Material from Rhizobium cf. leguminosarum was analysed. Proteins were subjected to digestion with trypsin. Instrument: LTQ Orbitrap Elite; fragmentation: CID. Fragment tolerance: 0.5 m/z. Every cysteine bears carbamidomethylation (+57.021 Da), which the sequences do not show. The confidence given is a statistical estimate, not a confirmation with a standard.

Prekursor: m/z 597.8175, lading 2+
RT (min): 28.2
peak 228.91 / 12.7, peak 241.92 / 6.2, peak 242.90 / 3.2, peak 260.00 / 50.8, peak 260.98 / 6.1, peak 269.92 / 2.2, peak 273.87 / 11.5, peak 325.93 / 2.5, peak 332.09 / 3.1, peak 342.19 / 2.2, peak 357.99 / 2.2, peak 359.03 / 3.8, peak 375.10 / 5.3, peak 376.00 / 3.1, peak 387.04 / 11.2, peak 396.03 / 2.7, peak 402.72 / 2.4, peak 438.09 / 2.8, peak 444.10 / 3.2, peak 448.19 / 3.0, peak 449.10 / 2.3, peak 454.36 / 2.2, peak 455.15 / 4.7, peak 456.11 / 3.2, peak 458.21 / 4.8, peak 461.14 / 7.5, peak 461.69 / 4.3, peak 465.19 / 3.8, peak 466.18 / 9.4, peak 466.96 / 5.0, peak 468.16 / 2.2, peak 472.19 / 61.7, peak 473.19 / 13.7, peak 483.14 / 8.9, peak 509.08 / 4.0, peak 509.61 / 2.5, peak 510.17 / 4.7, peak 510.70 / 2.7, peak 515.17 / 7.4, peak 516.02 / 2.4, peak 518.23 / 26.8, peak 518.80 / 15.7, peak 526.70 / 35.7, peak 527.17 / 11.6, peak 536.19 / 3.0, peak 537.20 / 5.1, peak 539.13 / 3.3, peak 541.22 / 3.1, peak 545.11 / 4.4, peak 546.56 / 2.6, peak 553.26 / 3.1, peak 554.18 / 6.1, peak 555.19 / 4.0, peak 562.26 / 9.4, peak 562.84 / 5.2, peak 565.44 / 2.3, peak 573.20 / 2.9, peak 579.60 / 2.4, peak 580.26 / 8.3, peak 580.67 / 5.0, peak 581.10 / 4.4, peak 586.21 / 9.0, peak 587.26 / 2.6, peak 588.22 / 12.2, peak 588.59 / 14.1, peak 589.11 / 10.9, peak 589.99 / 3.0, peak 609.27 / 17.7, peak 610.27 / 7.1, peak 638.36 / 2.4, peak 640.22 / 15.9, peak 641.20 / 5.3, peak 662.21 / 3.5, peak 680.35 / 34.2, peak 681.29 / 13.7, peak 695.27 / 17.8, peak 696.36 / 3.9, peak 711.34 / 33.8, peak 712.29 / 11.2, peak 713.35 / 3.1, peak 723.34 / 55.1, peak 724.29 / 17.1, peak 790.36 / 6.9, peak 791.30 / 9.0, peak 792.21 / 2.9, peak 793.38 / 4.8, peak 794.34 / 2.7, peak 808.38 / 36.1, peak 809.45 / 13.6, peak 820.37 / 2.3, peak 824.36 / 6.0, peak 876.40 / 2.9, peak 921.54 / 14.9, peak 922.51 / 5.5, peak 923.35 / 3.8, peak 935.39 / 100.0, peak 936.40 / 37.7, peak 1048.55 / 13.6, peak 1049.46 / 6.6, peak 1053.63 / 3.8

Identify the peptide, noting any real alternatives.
{"AAMLQAHPDIK": 0.99}

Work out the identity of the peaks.
mz,ion
260.00,y(2)
375.10,y(3)
472.19,y(4)
609.27,y(5)
680.35,y(6)
808.38,y(7)
921.54,y(8)
526.70,y(9)++
562.26,y(10)++
387.04,b(4)
515.17,b(5)
586.21,b(6)
723.34,b(7)
820.37,b(8)
935.39,b(9)
1048.55,b(10)
790.36,y(7)-H2O
791.30,y(7)-NH3
588.59,precursor-H2O++
473.19,y(4) isotope
516.02,b(5) isotope
587.26,b(6) isotope
610.27,y(5) isotope
681.29,y(6) isotope
724.29,b(7) isotope
792.21,y(7)-NH3 isotope
809.45,y(7) isotope
922.51,y(8) isotope
936.40,b(9) isotope
1049.46,b(10) isotope

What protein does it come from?
ABC transporter substrate-binding protein (A4U53_25600, A0A179BMG6, Rhizobium leguminosarum), residues 222 to 232 (not unique: other genes encoding it, 9).